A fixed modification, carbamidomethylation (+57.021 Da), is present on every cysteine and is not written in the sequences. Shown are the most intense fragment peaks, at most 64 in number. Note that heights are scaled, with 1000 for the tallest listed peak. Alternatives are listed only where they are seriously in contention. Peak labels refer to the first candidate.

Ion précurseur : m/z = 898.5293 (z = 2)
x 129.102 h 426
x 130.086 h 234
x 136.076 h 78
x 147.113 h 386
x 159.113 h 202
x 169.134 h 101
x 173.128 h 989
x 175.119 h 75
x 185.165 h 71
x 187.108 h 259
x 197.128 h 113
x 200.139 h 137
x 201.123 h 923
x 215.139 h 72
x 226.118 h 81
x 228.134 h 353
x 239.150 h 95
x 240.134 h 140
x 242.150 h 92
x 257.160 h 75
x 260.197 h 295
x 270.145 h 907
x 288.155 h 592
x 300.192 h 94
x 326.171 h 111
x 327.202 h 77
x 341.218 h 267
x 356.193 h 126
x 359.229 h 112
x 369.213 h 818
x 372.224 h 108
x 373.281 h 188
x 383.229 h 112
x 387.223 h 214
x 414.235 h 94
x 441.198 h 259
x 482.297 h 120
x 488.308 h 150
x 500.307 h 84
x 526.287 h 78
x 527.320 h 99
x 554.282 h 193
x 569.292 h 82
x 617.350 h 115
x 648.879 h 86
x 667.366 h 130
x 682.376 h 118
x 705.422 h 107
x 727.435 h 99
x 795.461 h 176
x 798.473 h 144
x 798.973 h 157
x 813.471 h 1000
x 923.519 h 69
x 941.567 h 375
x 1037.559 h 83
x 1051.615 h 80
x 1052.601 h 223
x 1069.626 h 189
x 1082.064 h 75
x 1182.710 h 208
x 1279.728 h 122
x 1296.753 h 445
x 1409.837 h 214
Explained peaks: 147.113 [y1 +K], 260.197 [y2 +L], 373.281 [y3 +L], 488.308 [y4 +D], 617.350 [y5 +E], 813.471 [y7 +PV], 941.567 [y8 +K], 1069.626 [y9 +Q], 1182.710 [y10 +L], 1296.753 [y11 +N], 648.879 [y11²⁺], 1409.837 [y12 +I], 705.422 [y12²⁺], 798.473 [y14²⁺ +SV], 201.123 [b2 +TV], 288.155 [b3 +S], 387.223 [b4 +V], 500.307 [b5 +I], 727.435 [b7 +NL], 129.102 [y1-H2O], 130.086 [y1-NH3], 795.461 [y7-H2O], 1051.615 [y9-H2O], 1052.601 [y9-NH3], 1279.728 [y11-NH3], 270.145 [b3-H2O], 369.213 [b4-H2O], 482.297 [b5-H2O], 173.128 [a2], 359.229 [a4], 159.113 [int VS-CO], 169.134 [int PV-CO], 187.108 [int VS], 197.128 [int PV], 200.139 [int IN-CO], 228.134 [int IN], 242.150 [int LQ], 257.160 [int QK], 300.192 [int SVI], 326.171 [int PVE], 327.202 [int VIN], 341.218 [int INL], 356.193 [int NLQ], 414.235 [int SVIN], 441.198 [int PVED], 554.282 [int PVEDL], 667.366 [int PVEDLL], 798.973 [y14²⁺ M+1]
Proposed peptide: TVSVINLQKPVEDLLK
Reliability: high
Modifications: none | Chemical formula: C81H142N20O25 | Monoisotopic mass: 1795.0455 Da | Precursor mass error: -0.8 ppm | Share of listed intensity explained: 90% | Backbone bonds with an ion: 13 of 15 | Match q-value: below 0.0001 | Species: Aliivibrio salmonicida | Precursor neutral mass: 1795.044 Da | Order taken from the database: T1-V2, P10-V11

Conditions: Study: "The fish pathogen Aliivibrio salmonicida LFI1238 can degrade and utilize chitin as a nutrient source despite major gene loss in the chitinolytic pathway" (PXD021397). Species of origin: Aliivibrio salmonicida LFI1238. Conditions of this sample: strain: LFI1238; medium: minimal medium with 1% beta-chitin as sole carbon source; time: mid-exponential phase. Protein cleavage by trypsin. The fragmentation method was HCD, and the measurements were made on Q Exactive.